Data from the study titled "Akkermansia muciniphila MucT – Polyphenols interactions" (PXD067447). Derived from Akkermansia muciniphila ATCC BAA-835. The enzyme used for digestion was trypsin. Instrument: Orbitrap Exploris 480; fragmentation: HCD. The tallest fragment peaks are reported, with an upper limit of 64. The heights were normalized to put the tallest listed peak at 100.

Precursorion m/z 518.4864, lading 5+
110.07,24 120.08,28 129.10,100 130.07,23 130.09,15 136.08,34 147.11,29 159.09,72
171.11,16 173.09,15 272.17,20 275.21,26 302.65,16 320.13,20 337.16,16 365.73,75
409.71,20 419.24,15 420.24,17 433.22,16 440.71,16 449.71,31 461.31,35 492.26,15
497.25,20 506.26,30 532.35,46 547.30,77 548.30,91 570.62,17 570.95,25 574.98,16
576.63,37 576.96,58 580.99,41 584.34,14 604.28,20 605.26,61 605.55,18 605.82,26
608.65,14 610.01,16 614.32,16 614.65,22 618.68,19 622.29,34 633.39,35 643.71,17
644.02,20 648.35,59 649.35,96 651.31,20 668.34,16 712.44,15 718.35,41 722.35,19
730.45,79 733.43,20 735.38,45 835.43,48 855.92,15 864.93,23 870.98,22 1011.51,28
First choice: QAHIGDIITC[Propionamide]HIRESIPTASVKK
Match probability: 85%
Also possible: something else [15%]
PTMs: propionamide on C10; Formula: C112H190N34O34S; Calculated monoisotopic mass: 2587.3904 Da; Intensity explained: 49%; Protein's organism: Akkermansia muciniphila; Order taken from the database: Q1-H3, I4-D6, H11-I16, S20-V21
Fragment matches:
129.10  y1-H2O+
730.45  y7+
547.30  y14+++
365.73  y7++
605.26  b6-NH3+
532.35  y5+
735.38  b7+
580.99  y15+++
718.35  b7-NH3+
633.39  y6+
461.31  y4+
622.29  b6+
147.11  y1+
275.21  y2+
110.07  imm. H
864.93  b15-NH3++
870.98  y15++
604.28  b6-H2O+
733.43  y13++
320.13  b3-NH3+
618.68  y16+++
433.22  b4-NH3+
171.11  IG internal
337.16  b3+
302.65  b6-H2O++
173.09  TA internal
130.09  y1-NH3+
712.44  y7-H2O+
584.34  PTASVK internal